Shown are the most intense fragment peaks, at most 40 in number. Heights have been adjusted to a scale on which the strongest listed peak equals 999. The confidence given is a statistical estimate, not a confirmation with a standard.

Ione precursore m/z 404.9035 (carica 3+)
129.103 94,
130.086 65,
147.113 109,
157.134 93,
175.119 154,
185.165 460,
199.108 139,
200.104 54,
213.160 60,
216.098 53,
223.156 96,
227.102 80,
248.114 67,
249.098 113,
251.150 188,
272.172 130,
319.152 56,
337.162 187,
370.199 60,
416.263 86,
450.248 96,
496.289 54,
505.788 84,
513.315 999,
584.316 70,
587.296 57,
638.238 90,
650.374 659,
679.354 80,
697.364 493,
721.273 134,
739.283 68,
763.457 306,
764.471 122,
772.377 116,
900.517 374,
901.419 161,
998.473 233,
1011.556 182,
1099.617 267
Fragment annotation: a2 (157.134), y1 (175.119), int(AQ) (200.104), int(HL-CO) (223.156), int(HL) (251.150), int(AQH) (337.162), y3 (416.263), b4 (450.248), y4-NH3 (496.289), y4 (513.315), y5 (650.374), y6 (763.457), y7 (900.517), y8-NH3 (1011.556), y9 (1099.617)
Sequence: IAQHLHPQIR, firm, 99%
PTMs: none | Chemical formula: C54H89N19O13 | Error: -0.0 ppm | Intensity explained: 54% | Backbone bonds with an ion: 7 of 9 | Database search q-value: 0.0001 | Measured neutral mass: 1211.689 Da | Order taken from the database: A2-Q3, Q8-I9

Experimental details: The study covers Spodoptera frugiperda and Trichoplusia ni. Sample details: strain: High Five; material: cells; extract: tryptic peptides, high pH reversed-phase prefractionated; method: MaxQuant Andromeda peak list, HCD FTMS. Digested with trypsin. Fragment m/z values are singly charged equivalents where a charge could be assigned, and as recorded otherwise.